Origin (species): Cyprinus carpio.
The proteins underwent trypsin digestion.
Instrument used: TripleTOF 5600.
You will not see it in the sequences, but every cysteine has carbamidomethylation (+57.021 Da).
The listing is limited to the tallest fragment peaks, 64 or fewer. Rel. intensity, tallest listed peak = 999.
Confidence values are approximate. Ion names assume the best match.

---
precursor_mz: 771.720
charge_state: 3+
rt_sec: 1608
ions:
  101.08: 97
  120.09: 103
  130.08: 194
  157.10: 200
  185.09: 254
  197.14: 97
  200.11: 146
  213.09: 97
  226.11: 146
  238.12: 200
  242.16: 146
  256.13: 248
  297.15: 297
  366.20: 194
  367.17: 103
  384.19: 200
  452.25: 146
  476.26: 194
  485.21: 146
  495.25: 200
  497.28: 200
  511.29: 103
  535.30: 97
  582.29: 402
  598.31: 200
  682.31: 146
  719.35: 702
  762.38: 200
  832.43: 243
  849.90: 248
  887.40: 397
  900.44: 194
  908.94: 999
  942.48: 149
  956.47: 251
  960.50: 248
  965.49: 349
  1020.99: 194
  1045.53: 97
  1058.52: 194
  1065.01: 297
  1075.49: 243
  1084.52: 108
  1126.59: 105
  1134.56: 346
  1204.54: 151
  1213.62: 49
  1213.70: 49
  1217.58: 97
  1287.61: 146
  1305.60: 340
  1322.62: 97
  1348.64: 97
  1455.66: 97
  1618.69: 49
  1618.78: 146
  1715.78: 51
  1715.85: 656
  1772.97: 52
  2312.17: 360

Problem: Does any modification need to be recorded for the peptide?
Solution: Modifications to report: none.

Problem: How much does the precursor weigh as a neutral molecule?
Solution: The m/z less the proton mass (1.00728), all multiplied by 3, is 2312.138 Da.

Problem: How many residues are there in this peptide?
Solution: Residue count: 21.

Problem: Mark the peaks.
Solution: 130.08: y1-NH3; 157.10: a2; 185.09: b2; 238.12: b3-H2O; 256.13: b3; 297.15: PAQ internal; 384.19: b4; 495.25: y4; 497.28: b5; 511.29: PAQLT internal; 582.29: y5; 598.31: b6; 719.35: y6; 832.43: y7; 849.90: y15-NH3^2; 900.44: y16-NH3^2; 908.94: y16^2; 942.48: y8-H2O; 956.47: y17-H2O^2; 960.50: y8; 965.49: y17^2; 1020.99: y18-NH3^2; 1075.49: b20-NH3^2; 1204.54: y10; 1287.61: y11-H2O; 1305.60: y11; 1618.78: y14; 1715.85: y15

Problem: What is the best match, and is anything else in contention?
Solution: SPAQLTPGQKTEDQIHSSFNK
Chance of being right: 99%
Close rivals: nothing close

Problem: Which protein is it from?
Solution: Serpin B6 (A0A8C1Q350), residues 173 to 193; number of other genes with the same peptide: 16.

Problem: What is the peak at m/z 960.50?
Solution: m/z 960.50 is y8: the last 8 residues (QIHSSFNK), charge 1+.

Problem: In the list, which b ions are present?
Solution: b2, b3, b4, b5 and b6.

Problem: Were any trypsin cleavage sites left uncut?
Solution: 1 skipped, after K10.